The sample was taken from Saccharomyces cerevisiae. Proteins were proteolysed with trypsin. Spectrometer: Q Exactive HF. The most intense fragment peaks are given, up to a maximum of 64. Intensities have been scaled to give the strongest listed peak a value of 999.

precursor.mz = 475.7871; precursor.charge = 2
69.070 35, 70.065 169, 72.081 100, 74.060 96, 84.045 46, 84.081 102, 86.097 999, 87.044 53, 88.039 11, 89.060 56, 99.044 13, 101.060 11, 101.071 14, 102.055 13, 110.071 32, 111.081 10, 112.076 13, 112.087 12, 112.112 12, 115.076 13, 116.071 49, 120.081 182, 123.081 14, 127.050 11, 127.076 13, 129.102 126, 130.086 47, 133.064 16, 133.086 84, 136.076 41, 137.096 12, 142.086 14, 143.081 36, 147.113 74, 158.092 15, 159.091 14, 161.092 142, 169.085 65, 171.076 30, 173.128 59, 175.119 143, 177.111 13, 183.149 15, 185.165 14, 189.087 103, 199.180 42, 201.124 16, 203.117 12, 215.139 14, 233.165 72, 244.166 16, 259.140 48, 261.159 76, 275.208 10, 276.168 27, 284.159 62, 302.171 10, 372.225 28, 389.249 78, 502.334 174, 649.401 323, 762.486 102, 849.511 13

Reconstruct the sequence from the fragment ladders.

The precursor has m/z 475.7871 and charge 2+, which gives a neutral mass of 949.560 Da.

y series, C-terminal end first, starting from the mass of water plus a proton (19.018):
y1 175.119: +156.101 = R
y2 276.168: +101.049 = T
y3 389.249: +113.081 = L/I
y4 502.334: +113.085 = L/I
y5 649.401: +147.067 = F
y6 762.486: +113.085 = L/I
y7 849.511: +87.025 = S
Intact peptide (MH+) less the final y ion: 101.06 = T

b series, read from the N-terminus, starting from a proton (1.007):
b2 189.087: +188.080 = a gap that fits G + M, or S + T (order open)
b3 302.171: +113.084 = L/I

TSIFLLTR matches; calculated mass 949.560 Da. Caveat: nothing in these steps tells L from I.

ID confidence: 99%
Labelled peaks:
- y1 +R, 175.119
- y2 +T, 276.168
- y3 +L, 389.249
- y4 +L, 502.334
- y5 +F, 649.401
- y6 +I, 762.486
- y7 +S, 849.511
- b2 +TS, 189.087
- b3 +I, 302.171
- y1-NH3, 158.092
- y2-NH3, 259.140
- y3-NH3, 372.225
- b2-H2O, 171.076
- b3-H2O, 284.159
- a1, 74.060
- a2, 161.092
- internal SI-CO, 173.128
- internal SI, 201.124
- internal LT, 215.139
- internal IF-CO, 233.165
- internal IF, 261.159
- imm. L/I, 86.097
- imm. R-NH3, 112.087
- imm. F, 120.081